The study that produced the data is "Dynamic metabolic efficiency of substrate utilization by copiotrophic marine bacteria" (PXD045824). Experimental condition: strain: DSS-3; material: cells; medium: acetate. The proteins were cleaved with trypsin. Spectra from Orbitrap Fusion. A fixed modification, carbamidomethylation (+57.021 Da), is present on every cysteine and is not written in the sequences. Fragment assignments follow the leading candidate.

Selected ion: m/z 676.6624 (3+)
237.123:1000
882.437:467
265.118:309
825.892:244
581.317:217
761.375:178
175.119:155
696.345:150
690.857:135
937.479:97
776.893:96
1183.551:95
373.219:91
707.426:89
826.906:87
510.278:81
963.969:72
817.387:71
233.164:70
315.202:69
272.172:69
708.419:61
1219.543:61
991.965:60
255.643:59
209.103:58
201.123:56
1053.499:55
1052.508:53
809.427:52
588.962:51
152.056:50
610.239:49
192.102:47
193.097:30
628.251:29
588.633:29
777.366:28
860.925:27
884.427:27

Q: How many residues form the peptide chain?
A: Length: 18 residues.

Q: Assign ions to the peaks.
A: 175.119 (y1+ +R) | 272.172 (y2+ +P) | 373.219 (y3+ +T) | 510.278 (y4+ +H) | 255.643 (y4++) | 581.317 (y5+ +A) | 696.345 (y6+ +D) | 809.427 (y7+ +L) | 937.479 (y9+ +GA) | 1052.508 (y10+ +D) | 761.375 (y14++) | 825.892 (y15++ +E) | 882.437 (y16++ +I) | 963.969 (y17++ +Y) | 265.118 (b2+ +TY) | 1219.543 (b11+) | 817.387 (y15-NH3++) | 237.123 (a2+) | 209.103 (internal-AH)

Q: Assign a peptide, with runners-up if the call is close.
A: TYIETRPDDGALDAHTPR
Estimated probability: 99%